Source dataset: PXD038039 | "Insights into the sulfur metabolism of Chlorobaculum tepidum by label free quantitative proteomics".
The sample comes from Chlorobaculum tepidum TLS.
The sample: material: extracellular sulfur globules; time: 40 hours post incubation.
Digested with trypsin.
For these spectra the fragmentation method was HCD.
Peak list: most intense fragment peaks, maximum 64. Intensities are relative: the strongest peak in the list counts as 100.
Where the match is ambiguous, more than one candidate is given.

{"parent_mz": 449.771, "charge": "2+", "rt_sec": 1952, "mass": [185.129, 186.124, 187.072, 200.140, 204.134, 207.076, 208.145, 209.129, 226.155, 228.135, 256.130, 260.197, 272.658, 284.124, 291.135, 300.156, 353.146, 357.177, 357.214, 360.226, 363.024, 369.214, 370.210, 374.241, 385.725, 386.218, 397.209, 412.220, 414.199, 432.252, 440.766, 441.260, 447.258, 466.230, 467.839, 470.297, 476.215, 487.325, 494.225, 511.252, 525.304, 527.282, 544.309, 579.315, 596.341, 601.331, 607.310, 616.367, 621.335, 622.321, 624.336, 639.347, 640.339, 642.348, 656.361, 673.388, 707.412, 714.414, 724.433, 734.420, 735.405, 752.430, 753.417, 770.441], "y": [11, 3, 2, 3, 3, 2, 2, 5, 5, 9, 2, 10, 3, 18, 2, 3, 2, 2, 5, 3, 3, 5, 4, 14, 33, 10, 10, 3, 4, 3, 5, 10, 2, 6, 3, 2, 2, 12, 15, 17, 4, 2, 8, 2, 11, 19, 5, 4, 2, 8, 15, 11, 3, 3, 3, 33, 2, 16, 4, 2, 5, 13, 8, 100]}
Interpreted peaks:
  204.134 y(2) +GK
  360.226 y(4) +GV
  447.258 y(5) +S
  544.309 y(6) +P
  272.658 y(6)^2+
  601.331 y(7) +G
  714.414 y(8) +L
  185.129 b(2) +AI
  596.341 b(7)
  752.430 b(9) +VG
  186.124 y(2)-18
  527.282 y(6)-17
  734.420 b(9)-18
  724.433 a(9)
  440.766 prec-18^2+
  441.260 prec-17^2+
What it could be:
* AILGPSGVGK (99%)
Explained intensity: 21%
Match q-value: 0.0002
Species: Chlorobaculum tepidum
Order not fixed by the main ion series: A1-I2